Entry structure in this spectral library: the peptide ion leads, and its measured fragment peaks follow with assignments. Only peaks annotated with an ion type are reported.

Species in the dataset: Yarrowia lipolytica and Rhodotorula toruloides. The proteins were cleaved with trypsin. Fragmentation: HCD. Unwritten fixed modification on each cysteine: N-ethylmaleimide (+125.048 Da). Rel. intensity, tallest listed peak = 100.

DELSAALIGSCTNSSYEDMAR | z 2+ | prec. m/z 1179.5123
175.118 5 y1
245.075 9 b2
343.196 6 internal LSAA
358.160 7 b3
377.194 7 y3
427.182 5 b4-H2O
498.217 13 b5-H2O
569.254 11 b6-H2O
587.266 27 b6
682.340 13 b7-H2O
700.349 25 b7
795.423 6 b8-H2O
813.429 7 b8
1072.430 7 y9
1173.482 8 y10
1401.528 14 y11
1488.578 27 y12
1527.583 8 y13-H2O
1545.591 100 y13
1658.676 36 y14
1771.746 15 y15
1842.783 8 y16
Confidence: secure